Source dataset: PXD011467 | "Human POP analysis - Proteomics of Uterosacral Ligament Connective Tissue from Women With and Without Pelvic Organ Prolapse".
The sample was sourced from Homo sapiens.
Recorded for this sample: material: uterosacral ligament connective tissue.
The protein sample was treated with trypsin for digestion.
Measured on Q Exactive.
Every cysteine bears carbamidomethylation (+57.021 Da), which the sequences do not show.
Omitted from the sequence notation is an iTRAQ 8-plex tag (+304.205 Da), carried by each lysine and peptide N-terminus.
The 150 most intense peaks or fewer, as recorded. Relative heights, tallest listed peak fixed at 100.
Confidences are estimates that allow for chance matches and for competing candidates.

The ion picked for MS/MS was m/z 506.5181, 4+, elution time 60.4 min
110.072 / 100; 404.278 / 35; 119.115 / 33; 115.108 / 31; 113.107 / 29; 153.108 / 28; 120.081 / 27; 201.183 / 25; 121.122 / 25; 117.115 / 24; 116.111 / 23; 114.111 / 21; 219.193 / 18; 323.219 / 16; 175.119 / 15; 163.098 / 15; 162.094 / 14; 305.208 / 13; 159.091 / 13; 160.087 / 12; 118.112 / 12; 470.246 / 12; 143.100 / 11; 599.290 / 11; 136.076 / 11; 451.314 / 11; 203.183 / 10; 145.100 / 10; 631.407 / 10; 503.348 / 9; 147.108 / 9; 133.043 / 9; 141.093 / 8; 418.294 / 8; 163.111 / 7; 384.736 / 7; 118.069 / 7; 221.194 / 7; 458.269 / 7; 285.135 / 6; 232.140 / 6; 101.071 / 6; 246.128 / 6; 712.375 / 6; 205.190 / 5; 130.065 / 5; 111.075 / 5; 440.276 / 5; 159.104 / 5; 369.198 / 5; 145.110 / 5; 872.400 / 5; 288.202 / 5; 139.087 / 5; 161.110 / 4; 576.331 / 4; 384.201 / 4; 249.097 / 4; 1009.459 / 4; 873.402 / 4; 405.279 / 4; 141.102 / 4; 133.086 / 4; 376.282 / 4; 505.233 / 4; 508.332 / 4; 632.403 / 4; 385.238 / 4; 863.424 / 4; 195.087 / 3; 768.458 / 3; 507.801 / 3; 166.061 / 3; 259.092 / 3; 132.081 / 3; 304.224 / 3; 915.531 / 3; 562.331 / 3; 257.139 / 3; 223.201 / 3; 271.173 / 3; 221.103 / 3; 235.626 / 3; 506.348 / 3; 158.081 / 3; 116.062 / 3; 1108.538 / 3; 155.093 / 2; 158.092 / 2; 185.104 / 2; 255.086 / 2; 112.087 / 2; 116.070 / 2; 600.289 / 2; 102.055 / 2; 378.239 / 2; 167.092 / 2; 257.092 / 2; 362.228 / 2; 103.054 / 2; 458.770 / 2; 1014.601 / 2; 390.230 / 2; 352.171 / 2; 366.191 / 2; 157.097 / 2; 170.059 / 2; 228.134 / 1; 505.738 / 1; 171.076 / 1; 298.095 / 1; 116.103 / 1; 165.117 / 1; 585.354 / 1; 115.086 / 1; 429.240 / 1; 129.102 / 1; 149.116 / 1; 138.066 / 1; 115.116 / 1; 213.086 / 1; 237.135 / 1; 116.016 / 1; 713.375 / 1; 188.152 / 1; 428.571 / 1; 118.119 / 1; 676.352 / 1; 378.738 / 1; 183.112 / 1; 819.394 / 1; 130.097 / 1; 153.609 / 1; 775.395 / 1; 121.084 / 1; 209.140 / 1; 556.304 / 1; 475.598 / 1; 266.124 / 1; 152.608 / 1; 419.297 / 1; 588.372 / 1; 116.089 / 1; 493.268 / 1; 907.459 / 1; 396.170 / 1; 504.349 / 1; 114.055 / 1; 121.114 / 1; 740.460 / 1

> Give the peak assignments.
175.119 = y1+, 232.140 = y2+, 369.198 = y3+, 185.104 = y3++, 470.246 = y4+, 235.626 = y4++, 599.290 = y5+, 712.375 = y6+, 872.400 = y7+, 1009.459 = y8+, 1108.538 = y9+, 404.278 = b1+, 503.348 = b2+, 631.407 = b3+, 768.458 = b4+, 384.736 = b4++, 915.531 = b5+, 458.269 = b5++, 1014.601 = b6+, 576.331 = b7++, 475.598 = b9+++, 158.092 = y1-NH3+, 352.171 = y3-NH3+, 376.282 = a1+, 384.201 = internal HFV, 101.071 = Q immonium, 102.055 = E immonium, 110.072 = H immonium, 112.087 = R-NH3 immonium, 133.043 = C(cam) immonium, 113.107 = reporter ion, 114.111 = reporter ion, 115.108 = reporter ion, 115.116 = reporter ion, 116.103 = reporter ion, 116.111 = reporter ion, 117.115 = reporter ion, 118.112 = reporter ion, 118.119 = reporter ion, 119.115 = reporter ion, 121.114 = reporter ion, 121.122 = reporter ion, 111.075 = H immonium M+1, 385.238 = b4++ M+1, 405.279 = b1+ M+1, 458.770 = b5++ M+1, 504.349 = b2+ M+1, 600.289 = y5+ M+1, 713.375 = y6+ M+1, 873.402 = y7+ M+1

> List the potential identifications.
{"VVQHFVHCIETHGR": "secure"}

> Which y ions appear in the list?
y1, y2, y3, y4, y5, y6, y7, y8 and y9.

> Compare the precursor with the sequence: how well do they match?
The computed m/z is 506.5204; the error is therefore -4.5 ppm.

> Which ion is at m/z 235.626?
The ion y4++ gives the peak at m/z 235.626; it corresponds to the last 4 residues (THGR), charge 2+.